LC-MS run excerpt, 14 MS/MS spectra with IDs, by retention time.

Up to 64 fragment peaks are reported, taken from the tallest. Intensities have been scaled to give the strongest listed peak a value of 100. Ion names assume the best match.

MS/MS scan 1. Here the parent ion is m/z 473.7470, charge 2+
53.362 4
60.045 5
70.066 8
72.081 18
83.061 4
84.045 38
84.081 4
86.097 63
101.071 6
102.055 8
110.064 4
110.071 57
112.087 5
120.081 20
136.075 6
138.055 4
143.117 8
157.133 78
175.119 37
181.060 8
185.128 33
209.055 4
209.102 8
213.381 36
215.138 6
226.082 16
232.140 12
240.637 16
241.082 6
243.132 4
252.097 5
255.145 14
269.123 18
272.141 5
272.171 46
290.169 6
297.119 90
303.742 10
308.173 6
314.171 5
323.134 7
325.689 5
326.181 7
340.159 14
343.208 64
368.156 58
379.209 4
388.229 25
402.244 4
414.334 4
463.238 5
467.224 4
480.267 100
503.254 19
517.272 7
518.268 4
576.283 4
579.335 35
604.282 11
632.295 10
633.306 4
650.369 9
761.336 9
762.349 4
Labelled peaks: 175.12 = y1 +R, 272.17 = y2 +P, 343.21 = y3 +A, 480.27 = y4 +H, 240.64 = y4^2, 579.34 = y5 +V, 290.17 = y5^2, 650.37 = y6 +A, 325.69 = y6^2, 226.08 = b2 +(-17.03)-QN, 297.12 = b3 +A, 368.16 = b4 +A, 467.22 = b5 +V, 604.28 = b6 +H, 255.15 = y2-17, 326.18 = y3-17, 463.24 = y4-17, 209.06 = b2-17, 84.05 = a1, 269.12 = a3, 340.16 = a4, 576.28 = a6, 209.10 = HA internal, 308.17 = AVH internal, 379.21 = AAVH internal, 70.07 = P immonium, 72.08 = V immonium, 101.07 = Q immonium, 110.07 = H immonium, 112.09 = R-17 immonium
Rank 1: (-17.03)-QNAAVHAPR (very high, 99%)
Backbone bonds with an ion: 7 of 8
Precursor neutral mass: 945.479 Da
Order taken from the database: Q1-N2

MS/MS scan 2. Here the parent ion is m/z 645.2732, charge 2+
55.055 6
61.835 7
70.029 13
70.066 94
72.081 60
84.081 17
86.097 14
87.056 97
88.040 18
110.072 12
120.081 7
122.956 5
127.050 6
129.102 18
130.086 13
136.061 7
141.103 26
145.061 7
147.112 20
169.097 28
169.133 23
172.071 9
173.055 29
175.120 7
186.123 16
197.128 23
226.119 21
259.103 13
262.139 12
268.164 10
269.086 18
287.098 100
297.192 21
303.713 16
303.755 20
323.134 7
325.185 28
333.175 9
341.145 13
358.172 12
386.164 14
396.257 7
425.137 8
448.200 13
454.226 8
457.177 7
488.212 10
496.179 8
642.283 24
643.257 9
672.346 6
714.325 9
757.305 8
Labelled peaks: 147.11 = y1 +K, 262.14 = y2 +D, 333.18 = y3 +A, 448.20 = y4 +D, 642.28 = y6 +GH, 757.31 = y7 +D, 173.06 = b2 +DG, 287.10 = b3 +N, 386.16 = b4 +V, 129.10 = y1-18, 130.09 = y1-17, 269.09 = b3-18, 88.04 = a1, 145.06 = a2, 259.10 = a3, 358.17 = a4, 425.14 = DGHD internal, 457.18 = FDGH internal, 72.08 = V immonium, 84.08 = K-17 immonium, 87.06 = N immonium, 110.07 = H immonium, 120.08 = F immonium
Rank 1: DGNVFDGHDADK (very high, 99%)
Backbone bonds with an ion: 9 of 11
Precursor neutral mass: 1288.532 Da
Order taken from the database: D1-G2, G7-H8

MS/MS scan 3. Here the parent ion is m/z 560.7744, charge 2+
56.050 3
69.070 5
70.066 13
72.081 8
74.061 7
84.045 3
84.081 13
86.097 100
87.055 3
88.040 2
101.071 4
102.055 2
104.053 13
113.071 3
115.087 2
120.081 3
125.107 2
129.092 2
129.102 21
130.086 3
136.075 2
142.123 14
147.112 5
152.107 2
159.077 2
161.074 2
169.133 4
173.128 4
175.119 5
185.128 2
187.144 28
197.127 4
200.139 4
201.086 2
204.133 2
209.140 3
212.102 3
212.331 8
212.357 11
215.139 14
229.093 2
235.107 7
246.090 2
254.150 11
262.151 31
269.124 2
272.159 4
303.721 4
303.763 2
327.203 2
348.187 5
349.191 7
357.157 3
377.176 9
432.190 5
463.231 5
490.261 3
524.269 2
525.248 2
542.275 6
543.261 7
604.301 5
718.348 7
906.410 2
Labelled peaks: 175.12 = y1 +R, 262.15 = y2 +S, 377.18 = y3 +D, 490.26 = y4 +I, 604.30 = y5 +N, 718.35 = y6 +N, 906.41 = y8 +GM, 215.14 = b2 +IT, 272.16 = b3 +G, 197.13 = b2-18, 254.15 = b3-18, 187.14 = a2, 159.08 = TG internal, 229.09 = NN internal, 246.09 = MN internal, 74.06 = T immonium, 86.10 = L/I immonium, 87.06 = N immonium, 88.04 = D immonium, 104.05 = M immonium
Rank 1: ITGMNNIDSR (very high, 99%)
Backbone bonds with an ion: 8 of 9
Precursor neutral mass: 1119.534 Da
Order taken from the database: I1-T2

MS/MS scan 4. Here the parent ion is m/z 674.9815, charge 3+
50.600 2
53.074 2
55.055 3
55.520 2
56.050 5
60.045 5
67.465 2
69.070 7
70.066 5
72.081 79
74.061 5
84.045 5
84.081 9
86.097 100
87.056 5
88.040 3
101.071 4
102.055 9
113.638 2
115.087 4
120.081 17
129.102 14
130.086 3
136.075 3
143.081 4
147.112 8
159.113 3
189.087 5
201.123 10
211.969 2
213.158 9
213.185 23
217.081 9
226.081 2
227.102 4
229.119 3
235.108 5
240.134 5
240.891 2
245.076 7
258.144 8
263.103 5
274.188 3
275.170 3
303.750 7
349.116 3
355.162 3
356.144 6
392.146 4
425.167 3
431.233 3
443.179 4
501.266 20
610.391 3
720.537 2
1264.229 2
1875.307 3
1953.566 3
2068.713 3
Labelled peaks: 147.11 = y1 +K, 74.06 = y1^2, 275.17 = y2 +Q, 501.27 = y4 +PE, 263.10 = b2 +FD, 392.15 = b3 +E, 129.10 = y1-18, 130.09 = y1-17, 258.14 = y2-17, 235.11 = a2, 189.09 = ES-28 internal, 201.12 = IS internal, 213.16 = VI internal, 217.08 = ES internal, 227.10 = PE internal, 245.08 = DE internal, 349.12 = SNM(+15.99) internal, 355.16 = PEQ internal, 356.14 = PEE internal, 443.18 = PEES internal, 60.05 = S immonium, 70.07 = P immonium, 72.08 = V immonium, 84.05 = E-18 immonium, 84.08 = K-17 immonium, 86.10 = L/I immonium, 87.06 = N immonium, 88.04 = D immonium, 101.07 = Q immonium, 102.06 = E immonium, 120.08 = F immonium
Rank 1: FDEKPEESVISNM(+15.99)PEQK (high, 90%)
Backbone bonds with an ion: 5 of 16
Precursor neutral mass: 2021.923 Da
Order taken from the database: F1-D2, K4-M13, P14-E15

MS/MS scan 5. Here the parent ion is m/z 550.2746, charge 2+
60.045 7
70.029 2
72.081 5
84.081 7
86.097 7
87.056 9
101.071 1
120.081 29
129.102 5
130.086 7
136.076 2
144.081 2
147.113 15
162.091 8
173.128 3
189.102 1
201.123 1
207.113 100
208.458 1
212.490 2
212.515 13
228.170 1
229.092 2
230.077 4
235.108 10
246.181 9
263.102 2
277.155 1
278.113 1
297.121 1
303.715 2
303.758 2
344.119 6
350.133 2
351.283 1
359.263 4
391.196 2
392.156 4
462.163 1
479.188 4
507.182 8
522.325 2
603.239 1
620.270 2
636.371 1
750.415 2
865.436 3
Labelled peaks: 147.11 = y1 +K, 246.18 = y2 +V, 359.26 = y3 +I, 522.33 = y4 +Y, 636.37 = y5 +N, 750.42 = y6 +N, 865.44 = y7 +D, 235.11 = b2 +SF, 350.13 = b3 +D, 129.10 = y1-18, 130.09 = y1-17, 228.17 = y2-18, 60.05 = a1, 207.11 = a2, 229.09 = NN internal, 230.08 = DN internal, 263.10 = FD internal, 277.16 = YI internal, 278.11 = NY internal, 344.12 = DNN internal, 391.20 = NYI internal, 392.16 = NNY internal, 507.18 = DNNY internal, 72.08 = V immonium, 84.08 = K-17 immonium, 86.10 = L/I immonium, 87.06 = N immonium, 120.08 = F immonium, 136.08 = Y immonium
Rank 1: SFDNNYIVK (very high, 99%)
Backbone bonds with an ion: 7 of 8
Precursor neutral mass: 1098.535 Da
Order taken from the database: S1-F2

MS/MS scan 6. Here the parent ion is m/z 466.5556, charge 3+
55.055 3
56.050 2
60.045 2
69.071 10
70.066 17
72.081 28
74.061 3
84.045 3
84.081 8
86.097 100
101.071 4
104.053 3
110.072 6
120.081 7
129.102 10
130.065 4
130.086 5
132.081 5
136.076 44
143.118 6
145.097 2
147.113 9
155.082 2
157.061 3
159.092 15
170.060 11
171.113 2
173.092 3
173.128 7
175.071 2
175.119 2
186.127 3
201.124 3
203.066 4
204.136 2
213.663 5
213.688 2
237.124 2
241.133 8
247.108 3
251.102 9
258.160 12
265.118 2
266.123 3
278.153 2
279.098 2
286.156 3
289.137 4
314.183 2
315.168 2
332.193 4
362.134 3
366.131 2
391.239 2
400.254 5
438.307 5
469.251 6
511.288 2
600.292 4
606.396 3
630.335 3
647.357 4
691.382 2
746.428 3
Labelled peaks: 147.11 = y1 +K, 74.06 = y1^2, 204.14 = y2 +G, 332.19 = y3 +Q, 469.25 = y4 +H, 600.29 = y5 +M, 201.12 = b2 +IS, 129.10 = y1-18, 130.09 = y1-17, 314.18 = y3-18, 315.17 = y3-17, 173.13 = a2, 145.10 = TA-28 internal, 155.08 = TA-18 internal, 173.09 = TA internal, 175.07 = SD-28 internal, 203.07 = SD internal, 237.12 = YT-28 internal, 247.11 = YT-18 internal, 251.10 = DY-28 internal, 265.12 = YT internal, 266.12 = HQ internal, 279.10 = DY internal, 366.13 = SDY internal, 60.05 = S immonium, 84.05 = Q-17 immonium, 84.08 = K-17 immonium, 86.10 = L/I immonium, 101.07 = Q immonium, 104.05 = M immonium, 110.07 = H immonium, 120.08 = F immonium, 136.08 = Y immonium
Rank 1: ISDYTAFMHQGK (very high, 99%)
Backbone bonds with an ion: 6 of 11
Precursor neutral mass: 1396.645 Da
Order taken from the database: I1-S2, D3-F7
Probable second peptide in the scan: KPIVPAVYQGPVK [z=3] - 400.25 = y4, 438.31 = b4, 606.40 = b6, 691.38 = y6

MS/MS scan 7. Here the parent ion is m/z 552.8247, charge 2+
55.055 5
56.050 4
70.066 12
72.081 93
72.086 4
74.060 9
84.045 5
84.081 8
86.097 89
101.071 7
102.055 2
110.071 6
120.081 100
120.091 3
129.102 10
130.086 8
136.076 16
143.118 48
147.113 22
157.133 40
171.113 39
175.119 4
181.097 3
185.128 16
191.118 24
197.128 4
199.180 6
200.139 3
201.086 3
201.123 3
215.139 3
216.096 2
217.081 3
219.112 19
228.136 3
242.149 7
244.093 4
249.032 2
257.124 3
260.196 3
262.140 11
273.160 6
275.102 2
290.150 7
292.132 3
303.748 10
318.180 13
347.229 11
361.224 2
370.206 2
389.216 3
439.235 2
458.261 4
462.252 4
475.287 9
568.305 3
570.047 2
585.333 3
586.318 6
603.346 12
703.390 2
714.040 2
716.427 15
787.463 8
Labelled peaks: 147.11 = y1 +K, 260.20 = y2 +I, 347.23 = y3 +S, 475.29 = y4 +Q, 603.35 = y5 +Q, 716.43 = y6 +I, 787.46 = y7 +A, 171.11 = b2 +VA, 318.18 = b3 +F, 389.22 = b4 +A, 129.10 = y1-18, 130.09 = y1-17, 458.26 = y4-17, 585.33 = y5-18, 586.32 = y5-17, 143.12 = a2, 361.22 = a4, 157.13 = AI-28 internal, 185.13 = AI internal, 191.12 = AF-28 internal, 201.12 = SI internal, 216.10 = QS internal, 219.11 = AF internal, 242.15 = IQ internal, 257.12 = QQ internal, 290.15 = AFA internal, 370.21 = IQQ internal, 72.08 = V immonium, 84.05 = Q-17 immonium, 84.08 = K-17 immonium, 86.10 = L/I immonium, 101.07 = Q immonium, 120.08 = F immonium
Rank 1: VAFAIQQSIK (very high, 99%)
Backbone bonds with an ion: 8 of 9
Precursor neutral mass: 1103.635 Da
Order taken from the database: V1-A2

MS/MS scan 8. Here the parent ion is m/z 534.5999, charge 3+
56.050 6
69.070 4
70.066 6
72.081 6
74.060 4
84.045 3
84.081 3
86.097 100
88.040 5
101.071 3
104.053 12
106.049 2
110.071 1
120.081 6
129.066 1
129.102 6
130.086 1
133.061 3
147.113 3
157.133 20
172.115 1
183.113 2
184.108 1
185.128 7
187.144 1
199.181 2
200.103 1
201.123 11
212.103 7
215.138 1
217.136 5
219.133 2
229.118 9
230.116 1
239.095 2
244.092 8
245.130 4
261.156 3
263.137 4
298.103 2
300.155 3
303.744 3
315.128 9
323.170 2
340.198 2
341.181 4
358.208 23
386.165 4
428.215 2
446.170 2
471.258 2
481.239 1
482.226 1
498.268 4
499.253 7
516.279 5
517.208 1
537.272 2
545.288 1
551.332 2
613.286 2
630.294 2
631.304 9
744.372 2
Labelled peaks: 147.11 = y1 +K, 74.06 = y1^2, 261.16 = y2 +N, 358.21 = y3 +P, 516.28 = y5 +GT, 631.30 = y6 +D, 185.13 = b2 +AI, 300.16 = b3 +D, 428.22 = b4 +Q, 499.25 = b5 +A, 630.29 = b6 +M, 129.10 = y1-18, 130.09 = y1-17, 340.20 = y3-18, 341.18 = y3-17, 498.27 = y5-18, 481.24 = b5-18, 482.23 = b5-17, 157.13 = a2, 471.26 = a5, 184.11 = PN-28 internal, 200.10 = QA internal, 201.12 = ID-28 internal, 212.10 = PN internal, 217.14 = MI-28 internal, 229.12 = ID internal, 244.09 = DQ internal, 245.13 = MI internal, 315.13 = DQA internal, 446.17 = DQAM internal, 70.07 = P immonium, 84.05 = Q-17 immonium, 84.08 = K-17 immonium, 86.10 = L/I immonium, 88.04 = D immonium, 101.07 = Q immonium, 104.05 = M immonium
Rank 1: AIDQAMIDLDGTPNK (very high, 99%)
Backbone bonds with an ion: 10 of 14
Precursor neutral mass: 1600.778 Da
Order taken from the database: A1-I2, I7-L9, G11-T12

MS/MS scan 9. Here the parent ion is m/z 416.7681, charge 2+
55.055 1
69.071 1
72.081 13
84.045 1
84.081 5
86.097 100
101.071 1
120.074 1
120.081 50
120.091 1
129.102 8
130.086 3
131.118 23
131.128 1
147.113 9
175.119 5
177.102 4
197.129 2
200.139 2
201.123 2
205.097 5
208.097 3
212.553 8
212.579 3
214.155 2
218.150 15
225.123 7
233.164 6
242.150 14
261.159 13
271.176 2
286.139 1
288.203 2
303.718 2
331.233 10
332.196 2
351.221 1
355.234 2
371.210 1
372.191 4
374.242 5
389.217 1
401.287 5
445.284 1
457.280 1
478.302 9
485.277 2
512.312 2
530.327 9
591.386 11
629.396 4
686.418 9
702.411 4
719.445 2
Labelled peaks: 147.11 = y1 +K, 218.15 = y2 +A, 331.23 = y3 +L, 478.30 = y4 +F, 591.39 = y5 +I, 719.45 = y6 +Q, 242.15 = b2 +LQ, 355.23 = b3 +I, 686.42 = b6 +FLA, 129.10 = y1-18, 130.09 = y1-17, 200.14 = y2-18, 201.12 = y2-17, 702.41 = y6-17, 225.12 = b2-17, 485.28 = b4-17, 214.16 = a2, 233.16 = IF-28 internal, 261.16 = IF internal, 332.20 = FLA internal, 374.24 = IFL internal, 389.22 = QIF internal, 84.05 = Q-17 immonium, 84.08 = K-17 immonium, 86.10 = L/I immonium, 101.07 = Q immonium, 120.08 = F immonium
Rank 1: LQIFLAK (very high, 99%)
Backbone bonds with an ion: 6 of 6
Precursor neutral mass: 831.522 Da
Order taken from the database: none

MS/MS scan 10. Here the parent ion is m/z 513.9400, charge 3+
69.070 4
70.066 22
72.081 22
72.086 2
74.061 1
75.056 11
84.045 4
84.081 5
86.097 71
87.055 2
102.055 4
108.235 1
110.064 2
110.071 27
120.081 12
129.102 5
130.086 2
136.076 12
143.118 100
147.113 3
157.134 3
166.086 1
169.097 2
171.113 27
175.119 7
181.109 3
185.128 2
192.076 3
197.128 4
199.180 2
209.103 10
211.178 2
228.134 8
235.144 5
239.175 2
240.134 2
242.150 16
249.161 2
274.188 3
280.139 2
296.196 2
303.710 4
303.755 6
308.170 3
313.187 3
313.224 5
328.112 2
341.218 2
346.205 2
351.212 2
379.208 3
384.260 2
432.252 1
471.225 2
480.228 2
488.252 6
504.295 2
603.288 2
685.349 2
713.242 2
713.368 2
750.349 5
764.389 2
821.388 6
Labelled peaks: 175.12 = y1 +R, 488.25 = y5, 603.29 = y6 +D, 750.35 = y7 +F, 821.39 = y8 +A, 685.35 = y14^2, 171.11 = b2 +GI, 228.13 = b3 +G, 341.22 = b4 +L, 471.23 = y5-17, 351.21 = b8-18^2, 143.12 = a2, 313.22 = a4, 157.13 = LA-28 internal, 181.11 = AH-28 internal, 185.13 = LA internal, 209.10 = AH internal, 242.15 = GLA internal, 280.14 = AHA internal, 308.17 = VAH internal, 379.21 = AVAH internal, 72.08 = V immonium, 86.10 = L/I immonium, 87.06 = N immonium, 110.07 = H immonium, 120.08 = F immonium
Rank 1: GIGLAVAHAFDNAGAR (very high, 99%)
Backbone bonds with an ion: 8 of 15
Precursor neutral mass: 1538.798 Da
Order taken from the database: G1-I2, A5-H8, N12-A15

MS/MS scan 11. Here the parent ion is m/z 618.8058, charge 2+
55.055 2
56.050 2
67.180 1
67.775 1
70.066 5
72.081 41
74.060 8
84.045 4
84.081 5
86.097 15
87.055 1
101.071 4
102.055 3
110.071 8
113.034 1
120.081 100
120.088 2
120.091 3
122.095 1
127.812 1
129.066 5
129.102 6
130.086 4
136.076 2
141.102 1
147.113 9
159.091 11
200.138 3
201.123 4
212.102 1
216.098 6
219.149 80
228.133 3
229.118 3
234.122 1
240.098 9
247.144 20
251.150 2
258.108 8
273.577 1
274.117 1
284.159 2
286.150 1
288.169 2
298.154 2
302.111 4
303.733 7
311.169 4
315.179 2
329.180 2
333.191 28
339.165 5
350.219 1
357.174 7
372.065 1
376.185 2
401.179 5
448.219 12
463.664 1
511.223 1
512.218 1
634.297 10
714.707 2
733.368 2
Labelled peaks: 147.11 = y1 +K, 333.19 = y2 +W, 448.22 = y3 +D, 634.30 = y4 +W, 733.37 = y5 +V, 247.14 = b2 +FV, 376.19 = b3 +E, 129.10 = y1-18, 130.09 = y1-17, 315.18 = y2-18, 219.15 = a2, 200.14 = QV-28 internal, 201.12 = VE-28 internal, 228.13 = QV internal, 229.12 = VE internal, 240.10 = EQ-18 internal, 258.11 = EQ internal, 274.12 = WD-28 internal, 302.11 = WD internal, 339.17 = VEQ-18 internal, 357.17 = VEQ internal, 401.18 = VWD internal, 72.08 = V immonium, 84.05 = E-18 immonium, 84.08 = K-17 immonium, 101.07 = Q immonium, 102.06 = E immonium, 120.08 = F immonium, 159.09 = W immonium
Rank 1: FVEQVWDWK (very high, 99%)
Backbone bonds with an ion: 7 of 8
Precursor neutral mass: 1235.597 Da
Order taken from the database: F1-V2

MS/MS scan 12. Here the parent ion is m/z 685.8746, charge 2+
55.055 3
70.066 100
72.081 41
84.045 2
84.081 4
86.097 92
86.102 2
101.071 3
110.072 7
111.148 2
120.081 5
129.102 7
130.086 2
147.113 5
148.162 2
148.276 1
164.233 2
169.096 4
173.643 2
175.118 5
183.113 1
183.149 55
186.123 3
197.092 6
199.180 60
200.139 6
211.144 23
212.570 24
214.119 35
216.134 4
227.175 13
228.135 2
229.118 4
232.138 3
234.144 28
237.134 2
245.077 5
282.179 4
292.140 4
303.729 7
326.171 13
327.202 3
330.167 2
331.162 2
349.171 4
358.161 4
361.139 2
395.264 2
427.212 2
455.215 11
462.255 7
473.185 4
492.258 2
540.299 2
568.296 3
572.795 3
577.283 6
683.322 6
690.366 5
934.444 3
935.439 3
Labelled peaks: 147.11 = y1 +K, 234.14 = y2 +S, 349.17 = y3 +D, 462.26 = y4 +L, 577.28 = y5 +D, 690.37 = y6 +I, 934.44 = y8 +DE, 572.80 = y10^2 +PL, 227.18 = b2 +LI, 129.10 = y1-18, 130.09 = y1-17, 216.13 = y2-18, 331.16 = y3-18, 199.18 = a2, 183.15 = IP-28 internal, 211.14 = IP internal, 229.12 = LD internal, 245.08 = DE internal, 326.17 = PLD internal, 358.16 = LDE internal, 455.22 = PLDE internal, 473.19 = DEID internal, 568.30 = PLDEI internal, 683.32 = PLDEID internal, 70.07 = P immonium, 84.05 = E-18 immonium, 84.08 = K-17 immonium, 86.10 = L/I immonium, 935.44 = y8 isotope
Rank 1: LIPLDEIDLDSK (very high, 99%)
Backbone bonds with an ion: 8 of 11
Precursor neutral mass: 1369.735 Da
Order taken from the database: P3-L4, D5-E6

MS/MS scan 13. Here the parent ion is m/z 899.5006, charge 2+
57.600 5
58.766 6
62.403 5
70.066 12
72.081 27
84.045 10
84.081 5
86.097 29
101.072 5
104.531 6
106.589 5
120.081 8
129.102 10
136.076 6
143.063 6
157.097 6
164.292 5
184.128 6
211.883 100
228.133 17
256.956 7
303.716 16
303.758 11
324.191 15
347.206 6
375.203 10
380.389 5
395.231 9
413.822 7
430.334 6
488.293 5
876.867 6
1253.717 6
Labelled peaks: 157.10 = b2 +GV, 228.13 = b3 +A, 375.20 = b4 +F, 488.29 = b5 +L, 129.10 = a2, 347.21 = a4, 72.08 = V immonium, 84.05 = E-18 immonium, 86.10 = L/I immonium, 101.07 = Q immonium, 120.08 = F immonium
Rank 1: GVAFLISSHLLDELQR (high, 90%)
Backbone bonds with an ion: 4 of 15
Precursor neutral mass: 1796.987 Da
Order taken from the database: G1-V2, I6-R16

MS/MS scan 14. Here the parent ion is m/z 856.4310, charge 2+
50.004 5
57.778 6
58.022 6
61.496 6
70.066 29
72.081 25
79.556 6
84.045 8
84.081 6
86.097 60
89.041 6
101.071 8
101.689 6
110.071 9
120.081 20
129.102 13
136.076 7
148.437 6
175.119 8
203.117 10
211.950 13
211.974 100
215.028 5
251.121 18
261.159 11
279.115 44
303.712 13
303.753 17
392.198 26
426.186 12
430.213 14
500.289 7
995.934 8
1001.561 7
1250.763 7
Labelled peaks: 175.12 = y1 +R, 500.29 = y4 +PID, 279.12 = b2 +FM, 392.20 = b3 +L, 251.12 = a2, 70.07 = P immonium, 86.10 = L/I immonium, 120.08 = F immonium
Rank 1: FMLFMPTLSSGPIDR (high, 90%)
Backbone bonds with an ion: 4 of 14
Precursor neutral mass: 1710.847 Da
Order taken from the database: F1-M2, F4-G11, P12-D14

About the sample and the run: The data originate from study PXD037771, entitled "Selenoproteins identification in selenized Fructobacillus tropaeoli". Organism of origin: Fructobacillus tropaeoli. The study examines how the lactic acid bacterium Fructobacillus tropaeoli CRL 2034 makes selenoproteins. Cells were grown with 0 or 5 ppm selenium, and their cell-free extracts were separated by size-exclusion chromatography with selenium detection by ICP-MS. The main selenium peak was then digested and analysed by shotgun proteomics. Sample conditions: strain: CRL 2034; material: cell-free extract; medium: MRSf; time: 24 h growth; extract: size-exclusion chromatography selenium peak fraction, trypsin digest. Proteolysis was carried out with trypsin. Instrument: Q Exactive HF, HCD.